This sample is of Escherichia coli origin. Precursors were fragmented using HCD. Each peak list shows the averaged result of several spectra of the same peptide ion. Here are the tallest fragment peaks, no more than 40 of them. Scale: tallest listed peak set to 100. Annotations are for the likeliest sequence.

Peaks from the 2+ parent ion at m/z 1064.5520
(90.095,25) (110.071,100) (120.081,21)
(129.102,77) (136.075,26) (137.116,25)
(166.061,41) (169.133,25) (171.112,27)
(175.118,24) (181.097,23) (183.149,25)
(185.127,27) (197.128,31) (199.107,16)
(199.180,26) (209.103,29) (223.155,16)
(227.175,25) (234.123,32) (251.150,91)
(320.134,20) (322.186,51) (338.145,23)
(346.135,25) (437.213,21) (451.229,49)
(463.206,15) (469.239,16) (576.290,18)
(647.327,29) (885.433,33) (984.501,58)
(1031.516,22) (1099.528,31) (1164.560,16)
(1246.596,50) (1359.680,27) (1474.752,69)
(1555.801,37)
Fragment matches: Imm-H = 110.071; Imm-F = 120.081; y1 = 175.118; HAL internal = 322.186; SGNS internal = 346.135; y3 = 463.206; b5-17 = 469.239; y4 = 576.290; y5 = 647.327; y7 = 885.433; y8 = 984.501; y9 = 1099.528; y10 = 1246.596; y11 = 1359.680; y13 = 1555.801
Proposed peptides:
1. KVSGNSPVIFDVTHALQC[+57.0215]R - secure, 99%
Mods: carbamidomethylation on C18
Molecular formula: C92H150N28O28S
From protein: 2-dehydro-3-deoxyphosphooctonate aldolase (kdsA, P0A715)
Protein positions: 189-207
Species: Escherichia coli
Order not fixed by the main ion series: K1-S6, P7-V8, T13-H14, Q17-C18